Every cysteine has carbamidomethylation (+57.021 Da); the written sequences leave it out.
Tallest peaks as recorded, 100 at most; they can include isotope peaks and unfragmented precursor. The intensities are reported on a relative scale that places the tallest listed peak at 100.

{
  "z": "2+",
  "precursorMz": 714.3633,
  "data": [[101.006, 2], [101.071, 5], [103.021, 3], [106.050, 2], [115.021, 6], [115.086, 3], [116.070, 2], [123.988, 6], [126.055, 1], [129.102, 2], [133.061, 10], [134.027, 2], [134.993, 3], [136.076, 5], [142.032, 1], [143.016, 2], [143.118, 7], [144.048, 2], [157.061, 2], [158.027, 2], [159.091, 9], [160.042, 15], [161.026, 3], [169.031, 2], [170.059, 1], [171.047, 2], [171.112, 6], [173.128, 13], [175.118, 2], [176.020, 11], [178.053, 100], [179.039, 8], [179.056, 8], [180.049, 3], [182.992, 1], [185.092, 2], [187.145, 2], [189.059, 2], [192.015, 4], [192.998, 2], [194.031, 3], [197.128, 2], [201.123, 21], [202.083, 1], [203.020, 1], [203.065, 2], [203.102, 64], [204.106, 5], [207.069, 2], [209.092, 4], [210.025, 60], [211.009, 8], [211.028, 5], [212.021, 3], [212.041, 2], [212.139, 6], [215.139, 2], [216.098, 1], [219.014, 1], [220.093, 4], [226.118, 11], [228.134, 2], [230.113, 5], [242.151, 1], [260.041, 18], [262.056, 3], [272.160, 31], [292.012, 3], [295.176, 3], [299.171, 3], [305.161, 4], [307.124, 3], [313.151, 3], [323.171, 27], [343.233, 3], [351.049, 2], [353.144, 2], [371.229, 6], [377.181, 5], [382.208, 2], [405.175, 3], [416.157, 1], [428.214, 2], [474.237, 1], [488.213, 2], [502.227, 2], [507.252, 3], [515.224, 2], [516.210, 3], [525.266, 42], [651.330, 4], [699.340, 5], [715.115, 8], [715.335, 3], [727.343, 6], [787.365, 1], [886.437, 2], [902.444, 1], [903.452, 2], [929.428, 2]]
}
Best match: SIAVQPSGYPPQPS
Probability: 0.99
Calculated mass: 1426.7092 Da
Explained intensity: 37%
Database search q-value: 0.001
Neutral mass: 1426.712 Da
Order not shown by the fragments: S1-I2, P6-Y9, P11-Q12
Ions assigned:
- immonium Q, 101.071
- y1, 106.050
- immonium Y, 136.076
- a2, 173.128
- y2-H2O, 185.092
- b2, 201.123
- y2, 203.102
- y2 13C, 204.106
- b3, 272.160
- int(AVQ), 299.171
- y3-H2O, 313.151
- int(PPQ), 323.171
- a4, 343.233
- b4, 371.229
- int(PSGY), 405.175
- y4, 428.214
- int(PSGYP), 502.227
- y5-H2O, 507.252
- y5, 525.266
- y7-H2O, 727.343
- b9-NH3, 886.437
- b9, 903.452
- y9, 929.428

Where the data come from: In terms of species, the sample is from Mus musculus. Recorded for this sample: strain: C57BL/6J; material: testis; time: 8 weeks of age; extract: calmodulin immunoprecipitation eluate. The protein sample was treated with trypsin for digestion. Mass spectrometer: Q Exactive HF. Charge deconvolution was applied to those fragments whose charge was readable.